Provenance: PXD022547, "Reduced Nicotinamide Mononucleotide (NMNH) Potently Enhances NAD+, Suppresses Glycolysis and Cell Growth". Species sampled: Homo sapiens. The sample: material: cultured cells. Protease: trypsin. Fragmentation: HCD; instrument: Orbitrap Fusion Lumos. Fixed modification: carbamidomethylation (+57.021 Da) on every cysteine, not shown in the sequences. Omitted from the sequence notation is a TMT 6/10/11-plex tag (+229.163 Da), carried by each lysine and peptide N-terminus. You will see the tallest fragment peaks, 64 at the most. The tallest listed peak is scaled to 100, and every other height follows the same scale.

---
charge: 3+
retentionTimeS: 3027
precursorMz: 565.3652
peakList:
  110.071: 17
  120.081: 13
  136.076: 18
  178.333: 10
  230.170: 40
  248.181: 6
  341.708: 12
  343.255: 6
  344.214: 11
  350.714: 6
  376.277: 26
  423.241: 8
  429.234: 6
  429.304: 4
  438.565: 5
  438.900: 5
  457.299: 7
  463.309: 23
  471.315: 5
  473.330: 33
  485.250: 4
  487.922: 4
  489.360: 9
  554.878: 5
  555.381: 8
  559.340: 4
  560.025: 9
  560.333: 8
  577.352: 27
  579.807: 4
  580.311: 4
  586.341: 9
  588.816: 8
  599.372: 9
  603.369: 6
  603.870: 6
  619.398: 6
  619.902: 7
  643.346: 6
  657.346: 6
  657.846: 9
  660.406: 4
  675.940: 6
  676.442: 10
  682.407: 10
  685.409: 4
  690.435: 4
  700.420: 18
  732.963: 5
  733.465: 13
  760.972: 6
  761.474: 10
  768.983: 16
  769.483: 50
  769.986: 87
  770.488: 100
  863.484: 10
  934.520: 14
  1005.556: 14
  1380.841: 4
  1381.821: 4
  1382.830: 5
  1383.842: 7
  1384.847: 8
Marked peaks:
* 376.277 = y1 +K
* 489.360 = y2 +L
* 554.878 = y5 2+ +VYK
* 619.398 = y6 2+ +E
* 675.940 = y7 2+ +I
* 344.214 = b1 +N
* 457.299 = b2 +I
* 586.341 = b3 +E
* 685.409 = b4 +V
* 603.369 = b6 2+ +YK
* 429.304 = a2
* 136.076 = immonium Y
* 230.170 = tag ion
* 603.870 = b6 2+ isotope
* 619.902 = y6 2+ isotope
Match: NIEVYKLK
How sure: fairly confident
Other contenders: none found
Modifications: only the fixed ones; Elemental formula: C71[13C]12H139N14[15N]3O19; Mass error: -0.5 ppm; Intensity explained: 20%; Bonds covered: 6 of 7; Source protein: Lariat debranching enzyme (DBR1, Q9UK59); Location: 155-162; Taxon: Homo sapiens; Residues the ladder does not order: Y5-K6